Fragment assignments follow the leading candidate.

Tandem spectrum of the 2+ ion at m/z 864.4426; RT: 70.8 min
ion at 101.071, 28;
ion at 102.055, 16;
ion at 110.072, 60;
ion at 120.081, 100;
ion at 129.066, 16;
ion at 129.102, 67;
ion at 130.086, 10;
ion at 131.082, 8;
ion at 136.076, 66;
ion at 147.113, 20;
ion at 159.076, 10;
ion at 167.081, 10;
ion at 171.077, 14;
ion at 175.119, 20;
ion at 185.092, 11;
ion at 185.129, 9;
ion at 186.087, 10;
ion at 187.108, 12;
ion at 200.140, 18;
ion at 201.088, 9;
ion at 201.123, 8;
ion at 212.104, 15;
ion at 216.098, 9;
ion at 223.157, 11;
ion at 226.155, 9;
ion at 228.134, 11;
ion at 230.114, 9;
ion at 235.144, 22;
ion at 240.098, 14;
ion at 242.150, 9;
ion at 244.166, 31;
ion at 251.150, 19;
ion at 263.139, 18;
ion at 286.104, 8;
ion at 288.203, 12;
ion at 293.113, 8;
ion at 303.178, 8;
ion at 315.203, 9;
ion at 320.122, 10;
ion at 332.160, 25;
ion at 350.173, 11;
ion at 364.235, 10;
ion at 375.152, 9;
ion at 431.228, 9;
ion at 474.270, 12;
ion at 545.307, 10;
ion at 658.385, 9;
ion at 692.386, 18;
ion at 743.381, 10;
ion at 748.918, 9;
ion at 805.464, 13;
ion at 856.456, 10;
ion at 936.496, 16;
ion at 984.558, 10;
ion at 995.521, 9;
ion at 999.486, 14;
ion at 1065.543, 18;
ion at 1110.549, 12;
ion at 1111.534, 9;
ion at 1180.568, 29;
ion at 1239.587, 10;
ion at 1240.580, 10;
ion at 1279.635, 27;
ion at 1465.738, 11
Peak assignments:
y1: 175.119
y2: 288.203
y4: 474.270
y5: 545.307
y6: 658.385
y7: 805.464
y8: 936.496
y9: 1065.543
y10: 1180.568
y11: 1279.635
y13: 1465.738
b2: 263.139
b3: 350.173
b3-H2O: 332.160
b4-H2O: 431.228
a2: 235.144
int(LAG): 242.150
immonium E: 102.055
immonium F: 120.081
immonium Y: 136.076
First choice: VYSVVDEMFLAGEIR
ID confidence: 99%
Species: Drosophila melanogaster

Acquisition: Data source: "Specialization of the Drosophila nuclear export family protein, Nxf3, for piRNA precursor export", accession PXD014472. The analysed material came from Drosophila melanogaster. Conditions of this sample: strain: w1118; material: ovary; genotype: wild type (control); time: 3-5 days old; treatment: Nxf3 immunoprecipitation; extract: anti-Nxf3 immunoprecipitate, on-bead trypsin digest. Digestion of the proteins employed trypsin. Acquired on Q Exactive HF with HCD.